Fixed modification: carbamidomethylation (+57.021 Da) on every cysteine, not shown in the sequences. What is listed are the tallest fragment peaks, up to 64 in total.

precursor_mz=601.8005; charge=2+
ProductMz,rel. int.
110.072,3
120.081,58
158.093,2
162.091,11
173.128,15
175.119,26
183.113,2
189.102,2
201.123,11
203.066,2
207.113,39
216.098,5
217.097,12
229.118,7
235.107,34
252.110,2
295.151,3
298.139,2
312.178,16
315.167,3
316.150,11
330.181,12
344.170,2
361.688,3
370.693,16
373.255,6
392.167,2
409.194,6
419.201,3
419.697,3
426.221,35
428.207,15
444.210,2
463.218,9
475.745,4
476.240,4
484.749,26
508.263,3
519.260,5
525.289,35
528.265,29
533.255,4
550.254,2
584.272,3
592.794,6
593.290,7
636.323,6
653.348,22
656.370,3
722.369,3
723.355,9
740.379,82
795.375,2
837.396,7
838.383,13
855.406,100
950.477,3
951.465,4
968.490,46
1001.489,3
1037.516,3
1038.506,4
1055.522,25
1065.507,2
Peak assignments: y1 +R at 175.119 | y2 +H at 312.178 | y3 +N at 426.221 | y4 +V at 525.289 | y5 +Q at 653.348 | y6 +S at 740.379 | y6²⁺ at 370.693 | y7 +D at 855.406 | y7²⁺ at 428.207 | y8 +L at 968.490 | y8²⁺ at 484.749 | y9 +S at 1055.522 | y9²⁺ at 528.265 | b2 +FS at 235.107 | b4 +LD at 463.218 | b5 +S at 550.254 | y1-NH3 at 158.093 | y2-NH3 at 295.151 | y3-NH3 at 409.194 | y4-NH3 at 508.263 | y5-NH3 at 636.323 | y6-H2O at 722.369 | y6-NH3 at 723.355 | y6-H2O²⁺ at 361.688 | y7-H2O at 837.396 | y7-NH3 at 838.383 | y7-H2O²⁺ at 419.201 | y7-NH3²⁺ at 419.697 | y8-H2O at 950.477 | y8-NH3 at 951.465 | y8-H2O²⁺ at 475.745 | y8-NH3²⁺ at 476.240 | y9-H2O at 1037.516 | y9-H2O²⁺ at 519.260 | b2-H2O at 217.097 | b3-H2O at 330.181 | a2 at 207.113 | precursor-H2O²⁺ at 592.794 | precursor-NH3²⁺ at 593.290 | internal SL-CO at 173.128 | internal SL-H2O at 183.113 | internal SL at 201.123 | internal DS at 203.066 | internal SQ at 216.098 | internal LD at 229.118 | internal NH at 252.110 | internal SLD-H2O at 298.139 | internal SQV at 315.167 | internal SLD at 316.150 | internal LDSQ at 444.210 | immonium H at 110.072 | immonium F at 120.081
Hits: {"FSLDSQVNHR": "99%"}
Elemental formula: C51H79N17O17
Theoretical neutral mass: 1201.5840 Da
Precursor error: +2.0 ppm
Bonds covered: 9 of 9
Protein: Probable helicase senataxin (SETX, Q7Z333)
Residues the ladder does not order: none

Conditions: Taxon: Homo sapiens. The digesting enzyme was trypsin. Fragmentation type: HCD.